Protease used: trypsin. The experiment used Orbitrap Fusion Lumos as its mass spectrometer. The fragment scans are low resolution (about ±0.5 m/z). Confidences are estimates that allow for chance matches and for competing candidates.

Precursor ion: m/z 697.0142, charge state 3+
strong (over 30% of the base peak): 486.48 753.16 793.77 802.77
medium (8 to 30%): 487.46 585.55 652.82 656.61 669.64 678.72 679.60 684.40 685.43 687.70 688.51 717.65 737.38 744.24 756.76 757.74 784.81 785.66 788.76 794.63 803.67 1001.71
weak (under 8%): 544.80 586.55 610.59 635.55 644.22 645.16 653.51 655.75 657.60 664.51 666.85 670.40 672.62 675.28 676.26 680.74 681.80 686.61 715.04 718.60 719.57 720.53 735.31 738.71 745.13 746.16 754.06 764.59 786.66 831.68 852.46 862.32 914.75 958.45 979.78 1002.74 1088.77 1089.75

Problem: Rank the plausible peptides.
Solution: LRDELENMSSEEAVPLTR 99%

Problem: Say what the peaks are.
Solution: 802.77 (b14 2+), 486.48 (y4), 753.16 (b13 2+), 793.77 (b14-H2O 2+), 585.55 (y5), 656.61 (y6), 785.66 (y7), 487.46 (y4 isotope), 717.65 (b12 2+), 652.82 (b11 2+), 744.24 (b13-H2O 2+), 1001.71 (y9 or b8), 788.76 (y14 2+), 586.55 (y5 isotope), 914.75 (y8), 657.60 (y6 isotope), 786.66 (y7 isotope)